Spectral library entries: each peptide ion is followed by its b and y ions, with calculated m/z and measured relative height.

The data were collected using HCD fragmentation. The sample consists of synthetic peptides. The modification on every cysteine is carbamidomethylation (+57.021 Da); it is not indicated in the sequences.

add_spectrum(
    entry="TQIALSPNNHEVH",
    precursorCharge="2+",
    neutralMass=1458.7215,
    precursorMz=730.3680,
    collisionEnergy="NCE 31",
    peaks=[
    (1304.66, 3, "b(12)"),
    (1230.62, 22, "y(11)"),
    (1205.59, 2, "b(11)"),
    (1117.54, 38, "y(10)"),
    (1076.55, 3, "b(10)"),
    (1046.50, 26, "y(9)"),
    (933.42, 46, "y(8)"),
    (846.39, 48, "y(7)"),
    (749.33, 4, "y(6)"),
    (635.29, 3, "y(5)"),
    (615.81, 11, "y(11)(2+)"),
    (614.35, 3, "b(6)"),
    (559.27, 5, "y(10)(2+)"),
    (527.32, 5, "b(5)"),
    (523.75, 3, "y(9)(2+)"),
    (521.25, 6, "y(4)"),
    (467.21, 3, "y(8)(2+)"),
    (423.70, 4, "y(7)(2+)"),
    (414.23, 27, "b(4)"),
    (384.19, 3, "y(3)"),
    (343.20, 34, "b(3)"),
    (255.15, 4, "y(2)"),
    (230.11, 100, "b(2)"),
    (156.08, 22, "y(1)")
]
)

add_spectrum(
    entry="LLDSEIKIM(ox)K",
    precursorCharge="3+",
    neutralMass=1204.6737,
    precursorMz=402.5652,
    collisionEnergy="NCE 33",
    peaks=[
    (979.51, 26, "y(8)"),
    (864.49, 39, "y(7)"),
    (777.45, 18, "y(6)"),
    (648.41, 58, "y(5)"),
    (546.80, 11, "y(9)(2+)"),
    (535.33, 67, "y(4)"),
    (490.26, 35, "y(8)(2+)"),
    (432.75, 37, "y(7)(2+)"),
    (407.23, 50, "y(3)"),
    (342.20, 8, "b(3)"),
    (324.71, 7, "y(5)(2+)"),
    (294.15, 54, "y(2)"),
    (227.18, 20, "b(2)"),
    (147.11, 100, "y(1)")
]
)

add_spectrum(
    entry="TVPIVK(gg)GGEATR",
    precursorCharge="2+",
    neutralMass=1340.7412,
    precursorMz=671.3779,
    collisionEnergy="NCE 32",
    peaks=[
    (1141.63, 37, "y(10)"),
    (1044.58, 10, "y(9)"),
    (931.50, 41, "y(8)"),
    (832.43, 28, "y(7)"),
    (590.29, 30, "y(6)"),
    (571.32, 100, "y(10)(2+)"),
    (533.27, 3, "y(5)"),
    (522.79, 2, "y(9)(2+)"),
    (466.25, 14, "y(8)(2+)"),
    (416.72, 2, "y(7)(2+)"),
    (347.20, 3, "y(3)"),
    (298.18, 2, "b(3)"),
    (276.17, 1, "y(2)"),
    (201.12, 6, "b(2)"),
    (175.12, 3, "y(1)")
]
)

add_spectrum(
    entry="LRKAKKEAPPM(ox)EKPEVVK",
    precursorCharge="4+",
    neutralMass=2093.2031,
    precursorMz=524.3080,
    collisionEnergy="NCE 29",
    peaks=[
    (698.39, 40, "b(12)(2+)"),
    (685.36, 20, "y(12)(2+)"),
    (650.04, 80, "b(17)(3+)"),
    (620.83, 20, "y(11)(2+)"),
    (617.02, 100, "b(16)(3+)"),
    (597.42, 40, "b(5)"),
    (585.32, 80, "y(10)(2+)"),
    (583.99, 40, "b(15)(3+)"),
    (571.34, 80, "y(5)"),
    (511.83, 20, "b(9)(2+)"),
    (508.63, 20, "b(13)(3+)"),
    (499.94, 40, "y(13)(3+)"),
    (463.30, 40, "b(8)(2+)"),
    (427.78, 20, "b(7)(2+)"),
    (363.26, 80, "b(6)(2+)"),
    (299.21, 20, "b(5)(2+)"),
    (147.11, 100, "y(1)")
]
)

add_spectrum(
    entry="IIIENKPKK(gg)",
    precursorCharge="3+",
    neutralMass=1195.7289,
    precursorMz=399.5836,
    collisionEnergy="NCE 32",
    peaks=[
    (970.57, 3, "y(7)"),
    (857.48, 24, "y(6)"),
    (728.44, 23, "y(5)"),
    (614.40, 16, "y(4)"),
    (542.33, 5, "y(8)(2+)"),
    (486.30, 100, "y(3)"),
    (485.79, 27, "y(7)(2+)"),
    (389.25, 10, "y(2)"),
    (364.72, 13, "y(5)(2+)"),
    (340.26, 1, "b(3)"),
    (307.70, 2, "y(4)(2+)"),
    (261.16, 22, "y(1)"),
    (227.18, 44, "b(2)")
]
)

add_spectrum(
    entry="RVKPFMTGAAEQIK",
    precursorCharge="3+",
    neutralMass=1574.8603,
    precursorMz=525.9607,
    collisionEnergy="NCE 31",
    peaks=[
    (1316.68, 3, "b(12)"),
    (1192.60, 1, "y(11)"),
    (1188.62, 4, "b(11)"),
    (1095.55, 4, "y(10)"),
    (988.54, 3, "b(9)"),
    (948.48, 23, "y(9)"),
    (860.48, 2, "b(7)"),
    (817.44, 100, "y(8)"),
    (759.43, 19, "b(6)"),
    (716.39, 97, "y(7)"),
    (715.38, 2, "b(13)(2+)"),
    (659.37, 37, "y(6)"),
    (658.84, 28, "b(12)(2+)"),
    (628.39, 22, "b(5)"),
    (596.81, 3, "y(11)(2+)"),
    (594.81, 24, "b(11)(2+)"),
    (588.34, 30, "y(5)"),
    (530.29, 14, "b(10)(2+)"),
    (517.30, 14, "y(4)"),
    (494.77, 8, "b(9)(2+)"),
    (474.74, 3, "y(9)(2+)"),
    (459.25, 6, "b(8)(2+)"),
    (430.74, 10, "b(7)(2+)"),
    (409.22, 7, "y(8)(2+)"),
    (388.26, 9, "y(3)"),
    (384.27, 22, "b(3)"),
    (380.22, 25, "b(6)(2+)"),
    (314.70, 15, "b(5)(2+)"),
    (260.20, 12, "y(2)"),
    (256.18, 8, "b(2)"),
    (241.17, 6, "b(4)(2+)"),
    (147.11, 23, "y(1)")
]
)

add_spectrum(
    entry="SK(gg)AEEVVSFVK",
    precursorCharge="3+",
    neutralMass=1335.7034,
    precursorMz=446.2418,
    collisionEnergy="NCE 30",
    peaks=[
    (807.46, 9, "y(7)"),
    (758.37, 33, "b(6)"),
    (678.42, 20, "y(6)"),
    (659.30, 62, "b(5)"),
    (579.35, 100, "y(5)"),
    (530.26, 17, "b(4)"),
    (504.27, 7, "y(9)(2+)"),
    (480.28, 96, "y(4)"),
    (401.21, 11, "b(3)"),
    (393.25, 18, "y(3)"),
    (330.18, 12, "b(2)"),
    (290.18, 6, "y(5)(2+)"),
    (246.18, 28, "y(2)"),
    (197.13, 2, "y(3)(2+)"),
    (147.11, 29, "y(1)")
]
)

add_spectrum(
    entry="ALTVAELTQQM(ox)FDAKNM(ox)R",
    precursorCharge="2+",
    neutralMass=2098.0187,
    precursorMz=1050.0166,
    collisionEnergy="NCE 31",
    peaks=[
    (1714.79, 17, "y(14)"),
    (1643.75, 14, "y(13)"),
    (1514.71, 25, "y(12)"),
    (1464.70, 6, "b(13)"),
    (1401.62, 67, "y(11)"),
    (1300.58, 33, "y(10)"),
    (1202.61, 8, "b(11)"),
    (1172.52, 50, "y(9)"),
    (1055.57, 8, "b(10)"),
    (1044.46, 47, "y(8)"),
    (957.96, 11, "y(16)(2+)"),
    (927.51, 8, "b(9)"),
    (907.43, 8, "y(15)(2+)"),
    (897.42, 31, "y(7)"),
    (857.90, 19, "y(14)(2+)"),
    (822.38, 17, "y(13)(2+)"),
    (799.46, 14, "b(8)"),
    (757.86, 22, "y(12)(2+)"),
    (750.36, 33, "y(6)"),
    (701.32, 11, "y(11)(2+)"),
    (698.41, 22, "b(7)"),
    (635.33, 81, "y(5)"),
    (585.32, 56, "b(6)"),
    (564.29, 28, "y(4)"),
    (456.28, 33, "b(5)"),
    (436.20, 50, "y(3)"),
    (385.24, 36, "b(4)"),
    (322.15, 17, "y(2)"),
    (286.18, 100, "b(3)"),
    (185.13, 42, "b(2)"),
    (175.12, 28, "y(1)")
]
)

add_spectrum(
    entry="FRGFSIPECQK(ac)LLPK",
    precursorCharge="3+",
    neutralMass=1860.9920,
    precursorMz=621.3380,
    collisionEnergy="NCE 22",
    peaks=[
    (1154.62, 14, "y(9)"),
    (1057.57, 7, "y(8)"),
    (934.48, 7, "b(8)"),
    (928.53, 9, "y(7)"),
    (809.92, 18, "b(13)(2+)"),
    (768.50, 3, "y(6)"),
    (753.38, 17, "b(12)(2+)"),
    (708.38, 68, "b(6)"),
    (696.84, 9, "b(11)(2+)"),
    (640.44, 7, "y(5)"),
    (595.30, 6, "b(5)"),
    (577.82, 100, "y(9)(2+)"),
    (467.74, 2, "b(8)(2+)"),
    (464.77, 7, "y(7)(2+)"),
    (403.22, 7, "b(7)(2+)"),
    (357.25, 9, "y(3)"),
    (354.70, 2, "b(6)(2+)"),
    (244.17, 35, "y(2)"),
    (147.11, 6, "y(1)")
]
)

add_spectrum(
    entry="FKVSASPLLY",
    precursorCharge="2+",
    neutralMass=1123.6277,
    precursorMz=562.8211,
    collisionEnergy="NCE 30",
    peaks=[
    (943.56, 35, "b(9)"),
    (830.48, 100, "b(8)"),
    (717.39, 6, "b(7)"),
    (620.34, 23, "b(6)"),
    (533.31, 7, "b(5)"),
    (505.30, 13, "y(4)"),
    (462.27, 4, "b(4)"),
    (415.74, 8, "b(8)(2+)"),
    (375.24, 3, "b(3)"),
    (359.20, 32, "b(7)(2+)"),
    (295.17, 47, "y(2)"),
    (276.17, 11, "b(2)"),
    (182.08, 70, "y(1)")
]
)

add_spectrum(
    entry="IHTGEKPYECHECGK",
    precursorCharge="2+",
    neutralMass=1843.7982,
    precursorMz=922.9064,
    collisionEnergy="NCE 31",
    peaks=[
    (1594.66, 40, "y(13)"),
    (1493.61, 23, "y(12)"),
    (1481.65, 12, "b(12)"),
    (1436.59, 5, "y(11)"),
    (1352.61, 7, "b(11)"),
    (1307.55, 20, "y(10)"),
    (1215.55, 4, "b(10)"),
    (1179.46, 100, "y(9)"),
    (1082.40, 5, "y(8)"),
    (1055.52, 7, "b(9)"),
    (926.47, 3, "b(8)"),
    (919.34, 9, "y(7)"),
    (866.36, 55, "y(14)(2+)"),
    (849.85, 14, "b(14)(2+)"),
    (821.34, 12, "b(13)(2+)"),
    (797.83, 53, "y(13)(2+)"),
    (790.30, 20, "y(6)"),
    (747.31, 3, "y(12)(2+)"),
    (741.33, 7, "b(12)(2+)"),
    (676.81, 4, "b(11)(2+)"),
    (666.36, 25, "b(6)"),
    (654.28, 4, "y(10)(2+)"),
    (630.27, 12, "y(5)"),
    (538.26, 21, "b(5)"),
    (493.21, 15, "y(4)"),
    (409.22, 4, "b(4)"),
    (364.16, 32, "y(3)"),
    (352.20, 31, "b(3)"),
    (251.15, 86, "b(2)"),
    (204.13, 3, "y(2)")
]
)

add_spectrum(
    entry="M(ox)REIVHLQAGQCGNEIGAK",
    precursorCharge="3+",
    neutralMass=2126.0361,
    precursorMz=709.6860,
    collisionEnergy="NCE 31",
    peaks=[
    (1345.65, 6, "y(13)"),
    (1232.57, 15, "y(12)"),
    (1104.51, 50, "y(11)"),
    (1094.58, 3, "b(9)"),
    (1033.47, 43, "y(10)"),
    (1023.54, 5, "b(8)"),
    (990.97, 4, "b(18)(2+)"),
    (976.45, 6, "y(9)"),
    (955.45, 6, "b(17)(2+)"),
    (926.94, 8, "b(16)(2+)"),
    (895.48, 15, "b(7)"),
    (870.40, 30, "b(15)(2+)"),
    (848.39, 27, "y(8)"),
    (805.88, 13, "b(14)(2+)"),
    (782.40, 38, "b(6)"),
    (748.86, 6, "b(13)(2+)"),
    (741.86, 11, "y(14)(2+)"),
    (720.35, 7, "b(12)(2+)"),
    (688.36, 99, "y(7)"),
    (673.33, 7, "y(13)(2+)"),
    (645.34, 54, "b(5)"),
    (640.33, 15, "b(11)(2+)"),
    (631.34, 6, "y(6)"),
    (616.79, 4, "y(12)(2+)"),
    (576.30, 12, "b(10)(2+)"),
    (552.76, 1, "y(11)(2+)"),
    (547.79, 32, "b(9)(2+)"),
    (546.27, 7, "b(4)"),
    (517.30, 5, "y(5)"),
    (512.27, 68, "b(8)(2+)"),
    (488.73, 1, "y(9)(2+)"),
    (448.24, 36, "b(7)(2+)"),
    (433.19, 3, "b(3)"),
    (424.70, 1, "y(8)(2+)"),
    (391.70, 100, "b(6)(2+)"),
    (388.26, 21, "y(4)"),
    (275.17, 37, "y(3)"),
    (218.15, 9, "y(2)"),
    (147.11, 18, "y(1)")
]
)

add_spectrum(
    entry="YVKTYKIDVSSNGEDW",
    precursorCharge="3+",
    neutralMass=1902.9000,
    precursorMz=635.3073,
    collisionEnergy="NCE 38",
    peaks=[
    (1197.65, 1, "b(10)"),
    (1110.62, 3, "b(9)"),
    (1011.55, 5, "b(8)"),
    (896.52, 4, "b(7)"),
    (783.44, 4, "b(6)"),
    (655.34, 6, "b(5)"),
    (555.81, 3, "b(9)(2+)"),
    (492.28, 19, "b(4)"),
    (392.22, 1, "b(6)(2+)"),
    (391.23, 5, "b(3)"),
    (320.12, 58, "y(2)"),
    (263.14, 19, "b(2)"),
    (205.10, 100, "y(1)")
]
)